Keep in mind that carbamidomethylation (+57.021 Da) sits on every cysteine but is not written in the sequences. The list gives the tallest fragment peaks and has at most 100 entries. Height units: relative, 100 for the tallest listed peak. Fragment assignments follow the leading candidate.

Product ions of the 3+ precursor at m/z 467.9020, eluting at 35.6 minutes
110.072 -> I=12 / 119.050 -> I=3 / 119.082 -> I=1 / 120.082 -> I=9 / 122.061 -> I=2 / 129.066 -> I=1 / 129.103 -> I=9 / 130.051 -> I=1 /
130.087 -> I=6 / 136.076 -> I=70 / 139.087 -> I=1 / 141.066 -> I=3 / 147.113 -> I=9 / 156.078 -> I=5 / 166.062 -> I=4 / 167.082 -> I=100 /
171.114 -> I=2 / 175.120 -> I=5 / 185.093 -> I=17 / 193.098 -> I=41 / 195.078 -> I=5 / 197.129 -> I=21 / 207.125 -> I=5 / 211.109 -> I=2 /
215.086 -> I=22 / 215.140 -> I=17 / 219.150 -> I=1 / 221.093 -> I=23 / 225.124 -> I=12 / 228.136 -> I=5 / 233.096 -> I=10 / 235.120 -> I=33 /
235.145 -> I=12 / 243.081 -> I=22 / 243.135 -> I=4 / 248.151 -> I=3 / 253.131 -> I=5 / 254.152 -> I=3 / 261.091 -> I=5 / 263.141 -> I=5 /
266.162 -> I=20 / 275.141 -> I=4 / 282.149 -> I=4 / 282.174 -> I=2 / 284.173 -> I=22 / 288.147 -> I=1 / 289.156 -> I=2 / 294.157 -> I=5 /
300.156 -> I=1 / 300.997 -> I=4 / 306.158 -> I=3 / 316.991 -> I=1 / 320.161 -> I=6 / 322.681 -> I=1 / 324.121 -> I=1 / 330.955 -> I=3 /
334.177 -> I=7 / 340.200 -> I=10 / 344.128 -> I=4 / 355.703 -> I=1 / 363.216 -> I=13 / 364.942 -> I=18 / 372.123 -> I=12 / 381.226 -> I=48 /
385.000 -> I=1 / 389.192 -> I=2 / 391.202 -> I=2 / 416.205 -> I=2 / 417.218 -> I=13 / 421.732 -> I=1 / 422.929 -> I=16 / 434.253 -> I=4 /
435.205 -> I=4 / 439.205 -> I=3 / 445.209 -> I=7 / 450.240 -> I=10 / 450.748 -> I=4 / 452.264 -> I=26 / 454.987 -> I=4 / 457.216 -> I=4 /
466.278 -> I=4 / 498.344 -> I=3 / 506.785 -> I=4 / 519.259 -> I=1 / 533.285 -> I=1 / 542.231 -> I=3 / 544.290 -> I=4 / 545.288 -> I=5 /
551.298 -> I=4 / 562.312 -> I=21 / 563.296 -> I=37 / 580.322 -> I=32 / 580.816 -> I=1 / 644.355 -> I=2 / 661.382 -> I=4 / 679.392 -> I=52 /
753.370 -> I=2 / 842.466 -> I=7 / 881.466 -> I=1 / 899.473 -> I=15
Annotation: 147.113 y1+ +K, 284.173 y2+ +H, 381.226 y3+ +P, 452.264 y4+ +A, 580.322 y5+ +Q, 679.392 y6+ +V, 340.200 y6++, 421.732 y7++ +Y, 899.473 y8+ +G, 450.240 y8++, 506.785 y9++ +L, 261.091 b2+ +EM, 129.103 y1-H2O+, 130.087 y1-NH3+, 266.162 y2-H2O+, 363.216 y3-H2O+, 434.253 y4-H2O+, 563.296 y5-NH3+, 282.149 y5-NH3++, 243.081 b2-H2O+, 372.123 b3-H2O+, 542.231 b5-H2O+, 233.096 a2+, 171.114 internal LG, 193.098 internal GY-CO, 207.125 internal PH-CO, 215.140 internal EL-CO, 221.093 internal GY, 225.124 internal EL-H2O, 228.136 internal VQ, 235.120 internal PH, 235.145 internal YV-CO, 243.135 internal EL, 263.141 internal YV, 300.156 internal ELG, 306.158 internal APH, 320.161 internal GYV, 334.177 internal LGY, 391.202 internal YVQ, 110.072 imm. H, 136.076 imm. Y
Top candidate: EMELGYVQAPHK
Conf.: secure
PTMs: none
Calculated monoisotopic mass: 1400.6758 Da
Precursor mass error: +5.9 ppm
Intensity explained: 62%
Bond coverage: 10 of 11
Protein match: Protein-arginine deiminase type-3 (PADI3, Q9ULW8)
Organism: Homo sapiens
Neutral mass: 1400.684 Da

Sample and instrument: The sample was obtained from Homo sapiens. These are HCD spectra.